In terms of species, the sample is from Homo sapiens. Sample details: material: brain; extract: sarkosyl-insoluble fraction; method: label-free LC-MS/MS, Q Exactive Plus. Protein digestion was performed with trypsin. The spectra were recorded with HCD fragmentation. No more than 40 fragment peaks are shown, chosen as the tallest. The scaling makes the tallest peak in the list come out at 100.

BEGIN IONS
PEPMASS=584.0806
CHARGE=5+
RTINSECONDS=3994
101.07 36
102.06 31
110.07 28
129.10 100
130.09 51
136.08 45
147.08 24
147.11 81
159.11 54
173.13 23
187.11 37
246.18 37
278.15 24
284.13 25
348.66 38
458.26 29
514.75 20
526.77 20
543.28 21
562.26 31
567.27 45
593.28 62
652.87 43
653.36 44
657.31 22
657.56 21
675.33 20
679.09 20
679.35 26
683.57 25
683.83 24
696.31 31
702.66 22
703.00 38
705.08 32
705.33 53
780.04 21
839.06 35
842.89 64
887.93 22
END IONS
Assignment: VSSQC[Carbamidomethyl]ADTRKVPLDSSPATC[Carbamidomethyl]HNNIMK
Confidence: 0.90
Alternatives: n/a
PTMs: carbamidomethylation on C5 and carbamidomethylation on C20 | Molecular formula: C118H198N38O42S3 | Calculated monoisotopic mass: 2915.3688 Da | Precursor mass error: -0.7 ppm | Explained intensity: 45% | Cleavages seen: 7 of 25 | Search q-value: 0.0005 | From protein: von Willebrand factor (VWF, P04275) | Location: 1027-1052 | Neutral mass: 2915.367 Da
Peak labels: imm Q (101.07); imm H (110.07); y1-H2O (129.10); y1-NH3 (130.09); y1 (147.11); a2 (159.11); b2 (187.11); y2 (278.15); y15³⁺ (562.26); b10²⁺ (567.27); y10²⁺ (593.28); y22³⁺ (839.06); y15²⁺ (842.89)